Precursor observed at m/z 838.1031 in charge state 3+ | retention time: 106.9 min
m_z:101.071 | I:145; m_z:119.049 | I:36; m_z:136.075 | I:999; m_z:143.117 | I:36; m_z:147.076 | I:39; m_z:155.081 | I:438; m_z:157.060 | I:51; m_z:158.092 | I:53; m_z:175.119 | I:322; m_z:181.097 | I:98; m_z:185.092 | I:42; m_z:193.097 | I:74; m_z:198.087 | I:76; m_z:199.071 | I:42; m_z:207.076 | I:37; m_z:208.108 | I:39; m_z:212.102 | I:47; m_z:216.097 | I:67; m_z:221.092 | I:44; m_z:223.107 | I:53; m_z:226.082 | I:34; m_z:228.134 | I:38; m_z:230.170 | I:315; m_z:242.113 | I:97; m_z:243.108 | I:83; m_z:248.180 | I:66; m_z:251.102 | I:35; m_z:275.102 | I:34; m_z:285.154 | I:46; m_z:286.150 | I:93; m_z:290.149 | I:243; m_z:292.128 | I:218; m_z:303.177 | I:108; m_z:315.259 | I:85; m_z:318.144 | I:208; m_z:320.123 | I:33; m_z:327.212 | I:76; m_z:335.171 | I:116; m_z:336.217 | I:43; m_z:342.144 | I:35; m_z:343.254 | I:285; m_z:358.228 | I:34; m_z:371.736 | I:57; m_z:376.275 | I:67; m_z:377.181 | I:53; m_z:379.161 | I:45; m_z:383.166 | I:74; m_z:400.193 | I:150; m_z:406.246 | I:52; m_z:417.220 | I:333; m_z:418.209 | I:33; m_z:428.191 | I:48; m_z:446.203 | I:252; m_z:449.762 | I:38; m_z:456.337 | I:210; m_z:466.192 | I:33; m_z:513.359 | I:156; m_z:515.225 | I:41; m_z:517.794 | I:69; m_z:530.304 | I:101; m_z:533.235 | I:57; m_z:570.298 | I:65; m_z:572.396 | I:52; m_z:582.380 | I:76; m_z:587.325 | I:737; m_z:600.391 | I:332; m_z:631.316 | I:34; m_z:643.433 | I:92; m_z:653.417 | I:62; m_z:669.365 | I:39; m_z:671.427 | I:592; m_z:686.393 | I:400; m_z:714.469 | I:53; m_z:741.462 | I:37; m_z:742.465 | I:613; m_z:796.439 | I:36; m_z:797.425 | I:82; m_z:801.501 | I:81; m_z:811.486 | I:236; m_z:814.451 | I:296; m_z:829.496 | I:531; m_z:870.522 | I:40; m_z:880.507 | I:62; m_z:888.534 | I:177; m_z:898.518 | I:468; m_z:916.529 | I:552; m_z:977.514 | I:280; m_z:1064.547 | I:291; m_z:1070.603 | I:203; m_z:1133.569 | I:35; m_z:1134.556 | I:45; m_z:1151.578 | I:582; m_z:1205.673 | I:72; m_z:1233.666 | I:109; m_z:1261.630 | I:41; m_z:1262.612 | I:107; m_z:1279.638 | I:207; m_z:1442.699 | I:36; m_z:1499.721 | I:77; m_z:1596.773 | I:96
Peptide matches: {"[TMT6plex]-LLGSAASSPGYQSSYQVGINQR": 0.99}
PTMs: a TMT 6/10/11-plex tag on the N-terminus | Formula: C106[13C]4H175N30[15N]O36 | Monoisotopic mass: 2511.2921 Da | Matched intensity: 88% | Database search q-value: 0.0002 | Precursor neutral mass: 2511.287 Da | Order not shown by the fragments: none
Peaks accounted for: 175.119 [y1] | 303.177 [y2] | 417.220 [y3] | 530.304 [y4] | 587.325 [y5] | 686.393 [y6] | 814.451 [y7] | 977.514 [y8] | 1064.547 [y9] | 1151.578 [y10] | 1279.638 [y11] | 1442.699 [y12] | 1499.721 [y13] | 1596.773 [y14] | 343.254 [b1] | 456.337 [b2] | 513.359 [b3] | 600.391 [b4] | 671.427 [b5] | 742.465 [b6] | 829.496 [b7] | 916.529 [b8] | 1070.603 [b10] | 1233.666 [b11] | 158.092 [y1-NH3] | 286.150 [y2-NH3] | 400.193 [y3-NH3] | 570.298 [y5-NH3] | 669.365 [y6-NH3] | 797.425 [y7-NH3] | 1133.569 [y10-H2O] | 1134.556 [y10-NH3] | 1261.630 [y11-H2O] | 1262.612 [y11-NH3] | 631.316 [y11-H2O²⁺] | 582.380 [b4-H2O] | 653.417 [b5-H2O] | 811.486 [b7-H2O] | 898.518 [b8-H2O] | 315.259 [a1] | 572.396 [a4] | 643.433 [a5] | 714.469 [a6] | 801.501 [a7] | 888.534 [a8] | 1205.673 [a11] | 155.081 [internal PG] | 185.092 [internal SP] | 193.097 [internal GY-CO] | 198.087 [internal QS-H2O] | 216.097 [internal QS] | 221.092 [internal GY] | 223.107 [internal SY-CO] | 228.134 [internal QV] | 242.113 [internal SPG] | 243.108 [internal NQ] | 251.102 [internal SY] | 285.154 [internal QVG] | 292.128 [internal YQ] | 318.144 [internal PGY] | 379.161 [internal YQS] | 446.203 [internal PGYQ] | 466.192 [internal YQSS] | 533.235 [internal PGYQS] | 101.071 [imm Q] | 136.075 [imm Y] | 230.170 [tag ion]

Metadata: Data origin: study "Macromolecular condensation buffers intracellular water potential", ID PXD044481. The sample was sourced from Mus musculus. The sample: material: primary lung fibroblasts; tmt channels: control, hypoosmotic, hyperosmotic, low temperature, high temperature (duplicates) mixed in one run. Proteins were cut into peptides with trypsin. Instrument used: Q Exactive. Fragmentation used: HCD.